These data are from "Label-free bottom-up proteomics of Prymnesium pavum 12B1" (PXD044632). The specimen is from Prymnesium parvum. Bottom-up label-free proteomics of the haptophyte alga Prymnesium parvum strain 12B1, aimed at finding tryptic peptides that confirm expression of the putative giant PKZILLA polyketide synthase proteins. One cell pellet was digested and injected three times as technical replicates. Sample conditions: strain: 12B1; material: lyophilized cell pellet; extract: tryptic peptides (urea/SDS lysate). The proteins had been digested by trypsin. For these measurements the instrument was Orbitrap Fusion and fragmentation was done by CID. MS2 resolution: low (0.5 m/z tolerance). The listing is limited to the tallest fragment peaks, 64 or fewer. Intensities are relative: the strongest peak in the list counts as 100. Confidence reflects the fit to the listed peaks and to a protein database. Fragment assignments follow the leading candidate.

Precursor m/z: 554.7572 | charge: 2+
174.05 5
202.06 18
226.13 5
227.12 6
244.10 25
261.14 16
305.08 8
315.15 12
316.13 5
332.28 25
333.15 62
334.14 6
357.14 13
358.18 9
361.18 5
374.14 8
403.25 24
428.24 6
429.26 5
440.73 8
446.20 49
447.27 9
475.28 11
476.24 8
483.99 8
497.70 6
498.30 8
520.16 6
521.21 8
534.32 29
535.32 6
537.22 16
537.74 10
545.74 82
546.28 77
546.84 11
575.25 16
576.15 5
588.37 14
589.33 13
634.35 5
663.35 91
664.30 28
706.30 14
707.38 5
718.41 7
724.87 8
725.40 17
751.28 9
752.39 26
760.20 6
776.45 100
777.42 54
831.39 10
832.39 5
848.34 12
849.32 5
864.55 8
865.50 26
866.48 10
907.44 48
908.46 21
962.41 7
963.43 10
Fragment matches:
y2	261.14
y4	403.25
y5	534.32
y6	663.35
y7	776.45
y8	907.44
y9^2	497.70
b2	202.06
b3	333.15
b4	446.20
b5	575.25
b6	706.30
b8	848.34
b9	962.41
y2-NH3	244.10
b4-H2O	428.24
b8-NH3	831.39
a2	174.05
a3	305.08
b3-H2O or y3-NH3	315.15
y3 or y6^2	332.28
precursor-H2O^2	545.74
b4 isotope	447.27
y5 isotope	535.32
b5 isotope	576.15
y6 isotope	664.30
b6 isotope	707.38
b8-NH3 isotope	832.39
b8 isotope	849.32
y8 isotope	908.46
Putative peptide: NSMIEMAANK - 99%
Modified residues: none | Precursor mass error: -4.9 ppm | Backbone bonds with an ion: 8 of 9 | Species: Prymnesium parvum | Neutral mass: 1107.500 Da